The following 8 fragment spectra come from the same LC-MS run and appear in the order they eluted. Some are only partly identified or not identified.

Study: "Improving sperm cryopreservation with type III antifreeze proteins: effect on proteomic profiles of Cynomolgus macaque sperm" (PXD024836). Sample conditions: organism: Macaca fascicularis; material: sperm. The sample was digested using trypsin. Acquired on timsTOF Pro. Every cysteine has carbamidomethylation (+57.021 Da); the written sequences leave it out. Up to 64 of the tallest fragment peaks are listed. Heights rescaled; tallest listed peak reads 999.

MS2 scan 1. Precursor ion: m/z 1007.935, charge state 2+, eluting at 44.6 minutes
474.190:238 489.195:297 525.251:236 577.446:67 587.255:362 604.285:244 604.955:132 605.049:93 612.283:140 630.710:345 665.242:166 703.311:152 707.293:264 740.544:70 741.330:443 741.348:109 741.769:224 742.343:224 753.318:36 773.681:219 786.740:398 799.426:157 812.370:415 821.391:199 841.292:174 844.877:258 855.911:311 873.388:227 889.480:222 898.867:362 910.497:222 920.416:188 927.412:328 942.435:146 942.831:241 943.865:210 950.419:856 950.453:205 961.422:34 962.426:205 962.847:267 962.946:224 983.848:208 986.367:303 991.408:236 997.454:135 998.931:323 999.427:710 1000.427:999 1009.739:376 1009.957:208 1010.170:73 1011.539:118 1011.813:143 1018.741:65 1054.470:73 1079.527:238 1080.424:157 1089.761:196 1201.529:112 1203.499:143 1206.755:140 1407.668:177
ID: DPNFINNCLDAHNEWR
How sure: 90%
Modifications: only the fixed ones
Monoisotopic mass: 2013.8752 Da
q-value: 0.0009
Observed mass: 2013.855 Da
Assignments:
474.190 238 b4
489.195 297 ?
525.251 236 ?
577.446 67 ?
587.255 362 y4-17
604.285 244 y4
604.955 132 ?
605.049 93 ?
612.283 140 ?
630.710 345 ?
665.242 166 ?
703.311 152 ?
707.293 264 ?
740.544 70 ?
741.330 443 ?
741.348 109 y5
741.769 224 ?
742.343 224 ?
753.318 36 ?
773.681 219 ?
786.740 398 ?
799.426 157 ?
812.370 415 y6
821.391 199 ?
841.292 174 ?
844.877 258 y13(2+)
855.911 311 ?
873.388 227 ?
889.480 222 ?
898.867 362 ?
910.497 222 ?
920.416 188 ?
927.412 328 y7
942.435 146 ?
942.831 241 ?
943.865 210 ?
950.419 856 y15(2+)
950.453 205 ?
961.422 34 ?
962.426 205 ?
962.847 267 ?
962.946 224 ?
983.848 208 ?
986.367 303 ?
991.408 236 ?
997.454 135 ?
998.931 323 precursor-18(2+)
999.427 710 precursor-17(2+)
1000.427 999 ?
1009.739 376 ?
1009.957 208 ?
1010.170 73 ?
1011.539 118 ?
1011.813 143 ?
1018.741 65 ?
1054.470 73 ?
1079.527 238 ?
1080.424 157 ?
1089.761 196 ?
1201.529 112 ?
1203.499 143 b10
1206.755 140 ?
1407.668 177 ?

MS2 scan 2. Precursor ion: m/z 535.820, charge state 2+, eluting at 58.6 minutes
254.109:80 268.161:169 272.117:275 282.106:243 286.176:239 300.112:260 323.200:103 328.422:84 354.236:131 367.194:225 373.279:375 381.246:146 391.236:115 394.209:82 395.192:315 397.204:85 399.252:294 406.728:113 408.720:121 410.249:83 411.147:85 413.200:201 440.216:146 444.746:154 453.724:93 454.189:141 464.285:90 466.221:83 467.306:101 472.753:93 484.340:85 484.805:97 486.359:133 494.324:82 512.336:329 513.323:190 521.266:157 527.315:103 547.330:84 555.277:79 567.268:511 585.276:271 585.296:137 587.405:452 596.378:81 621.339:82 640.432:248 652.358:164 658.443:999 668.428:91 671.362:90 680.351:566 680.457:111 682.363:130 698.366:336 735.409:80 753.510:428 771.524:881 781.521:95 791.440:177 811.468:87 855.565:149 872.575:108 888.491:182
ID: DT[Dehydrated]TIATILLK
How sure: 35%
Close rivals: D[Dehydrated]TTIATILLK (confidence 25%); D[Dehydrated]TTLATILLK (confidence 25%); something unlisted (confidence 15%)
Observed mass: 1069.625 Da
Assignments for the first candidate:
254.109 80 ?
268.161 169 int TIA-18
272.117 275 a3
282.106 243 b3-18
286.176 239 int TIA
300.112 260 b3
323.200 103 ?
328.422 84 ?
354.236 131 ?
367.194 225 ?
373.279 375 y3
381.246 146 ?
391.236 115 ?
394.209 82 ?
395.192 315 b4-18
397.204 85 ?
399.252 294 ?
406.728 113 ?
408.720 121 ?
410.249 83 ?
411.147 85 ?
413.200 201 b4
440.216 146 ?
444.746 154 ?
453.724 93 ?
454.189 141 ?
464.285 90 ?
466.221 83 b5-18
467.306 101 ?
472.753 93 ?
484.340 85 ?
484.805 97 ?
486.359 133 y4
494.324 82 ?
512.336 329 ?
513.323 190 ?
521.266 157 ?
527.315 103 precursor-17(2+)
547.330 84 ?
555.277 79 ?
567.268 511 b6-18
585.276 271 ?
585.296 137 b6
587.405 452 y5
596.378 81 ?
621.339 82 ?
640.432 248 y6-18
652.358 164 ?
658.443 999 y6
668.428 91 ?
671.362 90 ?
680.351 566 b7-18
680.457 111 ?
682.363 130 ?
698.366 336 b7
735.409 80 ?
753.510 428 y7-18
771.524 881 y7
781.521 95 ?
791.440 177 ?
811.468 87 b8
855.565 149 y8-17
872.575 108 y8
888.491 182 ?

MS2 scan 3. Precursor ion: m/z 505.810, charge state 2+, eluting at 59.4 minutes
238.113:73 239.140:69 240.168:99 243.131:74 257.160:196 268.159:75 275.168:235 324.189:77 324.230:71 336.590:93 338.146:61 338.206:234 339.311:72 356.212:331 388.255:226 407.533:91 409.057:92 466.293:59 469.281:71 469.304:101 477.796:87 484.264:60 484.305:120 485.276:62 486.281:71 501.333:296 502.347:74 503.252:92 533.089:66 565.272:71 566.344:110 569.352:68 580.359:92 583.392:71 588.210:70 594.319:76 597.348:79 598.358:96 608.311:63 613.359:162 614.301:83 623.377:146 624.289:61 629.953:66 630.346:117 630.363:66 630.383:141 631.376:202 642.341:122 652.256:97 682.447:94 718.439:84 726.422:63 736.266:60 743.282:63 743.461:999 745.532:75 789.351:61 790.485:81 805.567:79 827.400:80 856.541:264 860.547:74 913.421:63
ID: GPILEILQK
How sure: 99%
Modifications: none
Monoisotopic mass: 1009.6172 Da
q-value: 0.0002
Observed mass: 1009.605 Da
Assignments:
238.113 73 ?
239.140 69 ?
240.168 99 a3
243.131 74 ?
257.160 196 y2-18
268.159 75 b3
275.168 235 y2
324.189 77 ?
324.230 71 ?
336.590 93 ?
338.146 61 ?
338.206 234 ?
339.311 72 ?
356.212 331 ?
388.255 226 y3
407.533 91 ?
409.057 92 ?
466.293 59 ?
469.281 71 ?
469.304 101 ?
477.796 87 ?
484.264 60 ?
484.305 120 y4-17
485.276 62 ?
486.281 71 ?
501.333 296 y4
502.347 74 ?
503.252 92 ?
533.089 66 ?
565.272 71 ?
566.344 110 ?
569.352 68 ?
580.359 92 ?
583.392 71 ?
588.210 70 ?
594.319 76 ?
597.348 79 ?
598.358 96 ?
608.311 63 ?
613.359 162 y5-17
614.301 83 ?
623.377 146 b6
624.289 61 ?
629.953 66 ?
630.346 117 ?
630.363 66 ?
630.383 141 y5
631.376 202 ?
642.341 122 ?
652.256 97 ?
682.447 94 ?
718.439 84 b7-18
726.422 63 y6-17
736.266 60 ?
743.282 63 ?
743.461 999 y6
745.532 75 ?
789.351 61 ?
790.485 81 ?
805.567 79 ?
827.400 80 ?
856.541 264 y7
860.547 74 ?
913.421 63 ?

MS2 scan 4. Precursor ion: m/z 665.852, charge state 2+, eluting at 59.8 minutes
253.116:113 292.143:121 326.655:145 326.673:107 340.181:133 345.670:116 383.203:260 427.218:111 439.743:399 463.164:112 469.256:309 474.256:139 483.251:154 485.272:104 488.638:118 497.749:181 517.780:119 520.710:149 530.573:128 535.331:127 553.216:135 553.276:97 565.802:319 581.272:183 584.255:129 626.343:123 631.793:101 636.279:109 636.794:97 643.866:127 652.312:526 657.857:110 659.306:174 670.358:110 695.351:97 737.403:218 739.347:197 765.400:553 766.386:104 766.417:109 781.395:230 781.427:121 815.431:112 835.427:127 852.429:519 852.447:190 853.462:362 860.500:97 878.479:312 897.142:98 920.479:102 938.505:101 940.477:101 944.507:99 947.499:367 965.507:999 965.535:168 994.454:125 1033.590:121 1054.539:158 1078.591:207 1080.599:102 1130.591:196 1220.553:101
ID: LSPAFHQALLSF
How sure: 99%
Modifications: none
Monoisotopic mass: 1329.7081 Da
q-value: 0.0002
Observed mass: 1329.689 Da
Assignments:
253.116 113 y2
292.143 121 ?
326.655 145 ?
326.673 107 ?
340.181 133 ?
345.670 116 ?
383.203 260 ?
427.218 111 ?
439.743 399 ?
463.164 112 ?
469.256 309 ?
474.256 139 b9-18(2+)
483.251 154 b9(2+)
485.272 104 ?
488.638 118 ?
497.749 181 ?
517.780 119 ?
520.710 149 ?
530.573 128 ?
535.331 127 ?
553.216 135 ?
553.276 97 ?
565.802 319 y10(2+)
581.272 183 ?
584.255 129 ?
626.343 123 ?
631.793 101 ?
636.279 109 ?
636.794 97 ?
643.866 127 ?
652.312 526 int PAFHQA
657.857 110 ?
659.306 174 ?
670.358 110 ?
695.351 97 ?
737.403 218 ?
739.347 197 ?
765.400 553 ?
766.386 104 ?
766.417 109 ?
781.395 230 b7
781.427 121 ?
815.431 112 y7
835.427 127 ?
852.429 519 b8
852.447 190 ?
853.462 362 ?
860.500 97 ?
878.479 312 ?
897.142 98 ?
920.479 102 ?
938.505 101 ?
940.477 101 ?
944.507 99 y8-18
947.499 367 b9-18
965.507 999 b9
965.535 168 ?
994.454 125 ?
1033.590 121 ?
1054.539 158 ?
1078.591 207 b10
1080.599 102 ?
1130.591 196 y10
1220.553 101 ?

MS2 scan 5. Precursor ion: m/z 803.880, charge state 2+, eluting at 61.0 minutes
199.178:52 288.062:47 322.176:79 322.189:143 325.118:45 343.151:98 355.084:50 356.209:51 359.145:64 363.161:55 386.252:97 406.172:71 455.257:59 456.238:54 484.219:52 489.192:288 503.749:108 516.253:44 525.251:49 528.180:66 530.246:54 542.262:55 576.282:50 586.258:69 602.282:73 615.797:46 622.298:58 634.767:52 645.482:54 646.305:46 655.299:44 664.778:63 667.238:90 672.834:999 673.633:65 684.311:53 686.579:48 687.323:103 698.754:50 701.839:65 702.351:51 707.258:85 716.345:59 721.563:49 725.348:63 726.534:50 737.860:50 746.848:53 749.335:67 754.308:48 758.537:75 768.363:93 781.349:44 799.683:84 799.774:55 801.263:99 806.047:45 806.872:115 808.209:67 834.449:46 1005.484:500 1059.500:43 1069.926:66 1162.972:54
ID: FDPEIPKDDLDFR
How sure: 35%
Close rivals: something unlisted (confidence 65%)
Observed mass: 1605.745 Da
Assignments:
199.178 52 ?
288.062 47 ?
322.176 79 ?
322.189 143 y2
325.118 45 ?
343.151 98 ?
355.084 50 ?
356.209 51 ?
359.145 64 ?
363.161 55 ?
386.252 97 ?
406.172 71 ?
455.257 59 ?
456.238 54 ?
484.219 52 ?
489.192 288 b4
503.749 108 ?
516.253 44 ?
525.251 49 ?
528.180 66 ?
530.246 54 ?
542.262 55 ?
576.282 50 ?
586.258 69 ?
602.282 73 b5
615.797 46 y10-17(2+)
622.298 58 ?
634.767 52 ?
645.482 54 ?
646.305 46 ?
655.299 44 ?
664.778 63 ?
667.238 90 ?
672.834 999 y11(2+)
673.633 65 ?
684.311 53 int PKDDLD
686.579 48 ?
687.323 103 ?
698.754 50 ?
701.839 65 ?
702.351 51 ?
707.258 85 ?
716.345 59 ?
721.563 49 ?
725.348 63 ?
726.534 50 ?
737.860 50 ?
746.848 53 ?
749.335 67 ?
754.308 48 ?
758.537 75 ?
768.363 93 ?
781.349 44 ?
799.683 84 ?
799.774 55 ?
801.263 99 ?
806.047 45 ?
806.872 115 ?
808.209 67 ?
834.449 46 ?
1005.484 500 y8
1059.500 43 ?
1069.926 66 ?
1162.972 54 ?

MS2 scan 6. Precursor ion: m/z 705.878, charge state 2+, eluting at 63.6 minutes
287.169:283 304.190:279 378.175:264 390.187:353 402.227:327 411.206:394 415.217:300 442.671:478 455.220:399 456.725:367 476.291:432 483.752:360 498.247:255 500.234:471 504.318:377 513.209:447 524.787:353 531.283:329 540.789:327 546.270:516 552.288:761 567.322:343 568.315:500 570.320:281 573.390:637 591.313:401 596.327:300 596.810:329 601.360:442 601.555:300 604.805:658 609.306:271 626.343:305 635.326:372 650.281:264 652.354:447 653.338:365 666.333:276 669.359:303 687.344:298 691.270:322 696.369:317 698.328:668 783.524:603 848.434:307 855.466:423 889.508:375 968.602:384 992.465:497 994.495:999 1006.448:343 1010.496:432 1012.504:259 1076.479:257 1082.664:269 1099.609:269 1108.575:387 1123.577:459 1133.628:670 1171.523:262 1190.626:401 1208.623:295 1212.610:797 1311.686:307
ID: VVEDLPHGFLTLA
How sure: 99%
Modifications: none
Monoisotopic mass: 1409.7555 Da
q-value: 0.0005
Observed mass: 1409.741 Da
Assignments:
287.169 283 ?
304.190 279 ?
378.175 264 ?
390.187 353 ?
402.227 327 ?
411.206 394 ?
415.217 300 b8-18(2+)
442.671 478 ?
455.220 399 ?
456.725 367 ?
476.291 432 ?
483.752 360 ?
498.247 255 ?
500.234 471 ?
504.318 377 ?
513.209 447 ?
524.787 353 ?
531.283 329 ?
540.789 327 ?
546.270 516 ?
552.288 761 ?
567.322 343 ?
568.315 500 ?
570.320 281 ?
573.390 637 ?
591.313 401 ?
596.327 300 ?
596.810 329 ?
601.360 442 ?
601.555 300 ?
604.805 658 ?
609.306 271 ?
626.343 305 ?
635.326 372 ?
650.281 264 ?
652.354 447 b12-18(2+)
653.338 365 b6
666.333 276 ?
669.359 303 ?
687.344 298 ?
691.270 322 ?
696.369 317 ?
698.328 668 ?
783.524 603 ?
848.434 307 ?
855.466 423 y8
889.508 375 ?
968.602 384 ?
992.465 497 ?
994.495 999 b9
1006.448 343 ?
1010.496 432 ?
1012.504 259 ?
1076.479 257 ?
1082.664 269 ?
1099.609 269 ?
1108.575 387 ?
1123.577 459 ?
1133.628 670 ?
1171.523 262 ?
1190.626 401 b11-18
1208.623 295 b11
1212.610 797 y11
1311.686 307 y12

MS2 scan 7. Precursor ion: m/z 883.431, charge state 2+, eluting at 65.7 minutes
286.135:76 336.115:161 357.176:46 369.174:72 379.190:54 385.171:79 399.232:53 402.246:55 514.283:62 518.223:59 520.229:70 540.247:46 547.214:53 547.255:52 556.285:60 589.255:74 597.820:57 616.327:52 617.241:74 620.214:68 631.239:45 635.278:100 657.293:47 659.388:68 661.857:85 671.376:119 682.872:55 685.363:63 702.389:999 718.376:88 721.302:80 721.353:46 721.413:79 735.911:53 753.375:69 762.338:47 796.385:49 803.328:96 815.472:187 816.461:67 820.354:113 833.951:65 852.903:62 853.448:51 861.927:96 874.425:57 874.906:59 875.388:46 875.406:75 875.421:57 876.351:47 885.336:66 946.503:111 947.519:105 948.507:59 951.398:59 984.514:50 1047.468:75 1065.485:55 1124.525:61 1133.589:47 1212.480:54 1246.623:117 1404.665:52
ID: YGDLANWMIPGK[Carbamyl]MVK
How sure: 35%
Close rivals: something unlisted (confidence 65%)
Observed mass: 1764.847 Da
Assignments:
286.135 76 int GDL
336.115 161 b3
357.176 46 ?
369.174 72 ?
379.190 54 ?
385.171 79 ?
399.232 53 ?
402.246 55 ?
514.283 62 ?
518.223 59 ?
520.229 70 b5
540.247 46 ?
547.214 53 ?
547.255 52 ?
556.285 60 int PGK[Carbamyl]MV
589.255 74 ?
597.820 57 ?
616.327 52 ?
617.241 74 ?
620.214 68 ?
631.239 45 ?
635.278 100 ?
657.293 47 ?
659.388 68 ?
661.857 85 ?
671.376 119 ?
682.872 55 ?
685.363 63 y6-17
702.389 999 y6
718.376 88 ?
721.302 80 ?
721.353 46 ?
721.413 79 ?
735.911 53 ?
753.375 69 ?
762.338 47 ?
796.385 49 ?
803.328 96 b7-17
815.472 187 y7
816.461 67 ?
820.354 113 b7
833.951 65 ?
852.903 62 ?
853.448 51 ?
861.927 96 ?
874.425 57 precursor-18(2+)
874.906 59 ?
875.388 46 ?
875.406 75 ?
875.421 57 ?
876.351 47 ?
885.336 66 ?
946.503 111 y8
947.519 105 ?
948.507 59 ?
951.398 59 b8
984.514 50 ?
1047.468 75 ?
1065.485 55 ?
1124.525 61 ?
1133.589 47 ?
1212.480 54 ?
1246.623 117 y10
1404.665 52 ?

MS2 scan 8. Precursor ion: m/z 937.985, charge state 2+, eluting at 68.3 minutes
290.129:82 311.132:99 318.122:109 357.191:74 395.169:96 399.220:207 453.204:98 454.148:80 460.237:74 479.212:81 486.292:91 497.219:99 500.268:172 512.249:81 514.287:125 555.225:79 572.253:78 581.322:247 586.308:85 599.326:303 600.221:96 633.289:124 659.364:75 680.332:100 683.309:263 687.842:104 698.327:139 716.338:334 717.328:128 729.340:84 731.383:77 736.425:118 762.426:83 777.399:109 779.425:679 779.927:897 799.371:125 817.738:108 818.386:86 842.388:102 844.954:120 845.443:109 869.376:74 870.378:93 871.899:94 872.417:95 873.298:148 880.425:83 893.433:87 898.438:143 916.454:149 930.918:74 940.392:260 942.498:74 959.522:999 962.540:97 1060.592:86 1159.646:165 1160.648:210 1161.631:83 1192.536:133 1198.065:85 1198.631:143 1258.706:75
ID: WMPTTVTVPAGFTLPTR
How sure: 90%
Modifications: none
Monoisotopic mass: 1873.9760 Da
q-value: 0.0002
Observed mass: 1873.955 Da
Assignments:
290.129 82 a2
311.132 99 ?
318.122 109 b2
357.191 74 ?
395.169 96 ?
399.220 207 int PTTV
453.204 98 ?
454.148 80 ?
460.237 74 ?
479.212 81 ?
486.292 91 y4
497.219 99 ?
500.268 172 int PTTVT
512.249 81 ?
514.287 125 ?
555.225 79 ?
572.253 78 ?
581.322 247 ?
586.308 85 ?
599.326 303 ?
600.221 96 ?
633.289 124 ?
659.364 75 ?
680.332 100 ?
683.309 263 ?
687.842 104 ?
698.327 139 b6-18
716.338 334 b6
717.328 128 ?
729.340 84 ?
731.383 77 ?
736.425 118 ?
762.426 83 ?
777.399 109 ?
779.425 679 y15(2+)
779.927 897 y15(2+) isotope
799.371 125 b7-18
817.738 108 ?
818.386 86 ?
842.388 102 ?
844.954 120 y16(2+)
845.443 109 y8-17
869.376 74 ?
870.378 93 ?
871.899 94 ?
872.417 95 ?
873.298 148 ?
880.425 83 ?
893.433 87 ?
898.438 143 b8-18
916.454 149 b8
930.918 74 ?
940.392 260 ?
942.498 74 y9-17
959.522 999 y9
962.540 97 ?
1060.592 86 ?
1159.646 165 y11
1160.648 210 y11 isotope
1161.631 83 ?
1192.536 133 ?
1198.065 85 ?
1198.631 143 ?
1258.706 75 y12